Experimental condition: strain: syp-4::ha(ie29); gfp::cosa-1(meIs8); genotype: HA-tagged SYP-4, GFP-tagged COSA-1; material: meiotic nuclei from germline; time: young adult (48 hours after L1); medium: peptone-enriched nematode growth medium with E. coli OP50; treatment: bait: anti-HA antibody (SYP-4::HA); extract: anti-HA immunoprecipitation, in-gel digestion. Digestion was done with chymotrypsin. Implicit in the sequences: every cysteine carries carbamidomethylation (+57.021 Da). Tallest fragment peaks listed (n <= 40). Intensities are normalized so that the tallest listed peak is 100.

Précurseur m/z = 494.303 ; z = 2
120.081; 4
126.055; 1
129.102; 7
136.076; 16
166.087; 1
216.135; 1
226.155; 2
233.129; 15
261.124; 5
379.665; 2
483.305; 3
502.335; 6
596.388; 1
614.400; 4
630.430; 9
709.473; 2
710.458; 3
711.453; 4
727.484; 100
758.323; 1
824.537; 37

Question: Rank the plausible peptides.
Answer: YPPKTRLL - confident, 99%

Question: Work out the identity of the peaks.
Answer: 502.335 [y4] | 630.430 [y5] | 727.484 [y6] | 824.537 [y7] | 261.124 [b2] | 709.473 [y6-H2O] | 710.458 [y6-NH3] | 233.129 [a2] | 226.155 [int. PK] | 483.305 [int. PKTR] | 596.388 [int. PKTRL] | 136.076 [Y immonium]

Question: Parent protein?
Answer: ATP synthase F(0) complex subunit B1, mitochondrial (asb-1, Q20053), residues 101 to 108.

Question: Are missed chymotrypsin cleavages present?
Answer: Total missed: 1 (after L7).

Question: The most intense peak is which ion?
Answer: The identity of the m/z 727.484 peak is y6: the last 6 residues (PKTRLL), charge 1+.